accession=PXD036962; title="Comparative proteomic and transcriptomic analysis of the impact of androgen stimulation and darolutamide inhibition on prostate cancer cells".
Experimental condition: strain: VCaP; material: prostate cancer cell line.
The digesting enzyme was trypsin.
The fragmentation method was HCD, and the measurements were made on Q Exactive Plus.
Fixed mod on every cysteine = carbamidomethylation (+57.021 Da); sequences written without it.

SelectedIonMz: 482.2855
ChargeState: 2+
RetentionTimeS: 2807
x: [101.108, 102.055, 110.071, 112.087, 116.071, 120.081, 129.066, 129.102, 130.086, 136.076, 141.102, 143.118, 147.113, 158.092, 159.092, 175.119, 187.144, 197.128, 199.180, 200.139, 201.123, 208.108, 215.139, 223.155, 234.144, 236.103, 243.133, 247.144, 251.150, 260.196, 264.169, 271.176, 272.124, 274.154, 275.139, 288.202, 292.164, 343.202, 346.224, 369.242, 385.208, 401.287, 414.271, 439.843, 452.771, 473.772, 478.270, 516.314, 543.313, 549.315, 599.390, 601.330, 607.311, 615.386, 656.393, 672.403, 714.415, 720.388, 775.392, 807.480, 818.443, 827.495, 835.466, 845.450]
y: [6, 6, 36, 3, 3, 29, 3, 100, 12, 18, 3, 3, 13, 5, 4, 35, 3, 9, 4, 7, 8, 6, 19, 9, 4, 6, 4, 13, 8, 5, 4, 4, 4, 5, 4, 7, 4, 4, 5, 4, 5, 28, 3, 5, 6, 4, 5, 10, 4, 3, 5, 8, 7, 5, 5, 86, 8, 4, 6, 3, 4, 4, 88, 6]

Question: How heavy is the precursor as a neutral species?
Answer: 962.556 Da = 2 × (m/z − 1.00728).

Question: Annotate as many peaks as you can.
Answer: y1 175.12, y2 288.20, y3 401.29, y4 516.31, y5 615.39, y6 672.40, y7 835.47, b2 292.16, y1-NH3 158.09, y2-NH3 271.18, y7-NH3 818.44, b2-H2O 274.15, b2-NH3 275.14, a1 101.11, a2 264.17, precursor-NH3 2+ 473.77, int GVD 272.12, int GVDL 385.21, immonium R-NH3 112.09, immonium Y 136.08

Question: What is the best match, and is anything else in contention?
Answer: KYGVDLIR, 0.99

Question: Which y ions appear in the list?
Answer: y1, y2, y3, y4, y5, y6 and y7.

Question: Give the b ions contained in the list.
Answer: b2.

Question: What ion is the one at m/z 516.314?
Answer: The peak at m/z 516.314 is y4: the last 4 residues (DLIR), charge 1+.